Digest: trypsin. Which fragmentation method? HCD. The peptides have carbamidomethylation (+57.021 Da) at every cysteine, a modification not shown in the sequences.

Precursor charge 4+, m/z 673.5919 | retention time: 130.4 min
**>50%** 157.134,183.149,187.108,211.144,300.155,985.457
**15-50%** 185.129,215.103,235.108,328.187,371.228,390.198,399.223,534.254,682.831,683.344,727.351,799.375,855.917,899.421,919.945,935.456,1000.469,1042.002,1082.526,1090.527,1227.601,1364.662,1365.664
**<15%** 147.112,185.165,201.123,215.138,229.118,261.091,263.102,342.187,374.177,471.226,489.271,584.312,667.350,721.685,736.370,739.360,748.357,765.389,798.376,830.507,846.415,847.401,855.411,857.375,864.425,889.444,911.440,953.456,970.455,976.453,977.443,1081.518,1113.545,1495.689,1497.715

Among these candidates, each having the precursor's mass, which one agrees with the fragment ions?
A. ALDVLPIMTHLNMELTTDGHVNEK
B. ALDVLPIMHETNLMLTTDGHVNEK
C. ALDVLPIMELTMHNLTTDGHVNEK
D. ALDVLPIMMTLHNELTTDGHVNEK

C.

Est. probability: 0.99
Annotated peaks:
147.112 y1
157.134 a2
183.149 LP-CO internal
185.129 b2
187.108 DV-CO internal
201.123 LD-CO internal
211.144 LP internal
215.103 DV internal
215.138 LT internal
229.118 LD internal
261.091 ME internal
300.155 b3
328.187 LDV internal
342.187 PIM internal
371.228 a4
374.177 IME internal
390.198 y3
399.223 b4
471.226 PIME internal
489.271 y4
584.312 PIMEL internal
682.831 y12 2+
683.344 y6
727.351 y19 3+
748.357 y13 2+
798.376 y7
846.415 y15-H2O 2+
855.411 y15 2+
855.917 y15 2+ isotope
899.421 y8
911.440 y16-NH3 2+
919.945 y16 2+
976.453 y17-H2O 2+
985.457 y17 2+
1000.469 y9
1042.002 y18 2+
1081.518 y19-H2O 2+
1090.527 y19 2+
1113.545 y10
1227.601 y11
1364.662 y12
1365.664 y12 isotope
1495.689 y13